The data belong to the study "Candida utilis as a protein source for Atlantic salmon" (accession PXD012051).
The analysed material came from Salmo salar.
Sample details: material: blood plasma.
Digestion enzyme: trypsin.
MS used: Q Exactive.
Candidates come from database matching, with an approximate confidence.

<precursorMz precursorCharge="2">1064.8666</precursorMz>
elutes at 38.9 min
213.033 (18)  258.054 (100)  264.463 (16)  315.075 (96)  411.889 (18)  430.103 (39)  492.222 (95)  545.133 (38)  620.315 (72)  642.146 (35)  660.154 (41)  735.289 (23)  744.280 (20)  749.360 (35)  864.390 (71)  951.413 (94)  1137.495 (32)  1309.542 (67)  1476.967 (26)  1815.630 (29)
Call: C[+57.0215]N[-17.0265]GDDDC[+57.0215]GDWSDEKGC[+57.0215]QK
Confidence in the match: 75%
Measured neutral mass: 2127.719 Da
Peaks accounted for: 492.22 y4, 620.32 y5, 749.36 y6, 864.39 y7, 951.41 y8, 1137.50 y9, 1309.54 y11, 735.29 y12^2, 258.05 b2, 315.08 b3, 430.10 b4, 545.13 b5, 660.15 b6, 642.15 b6-18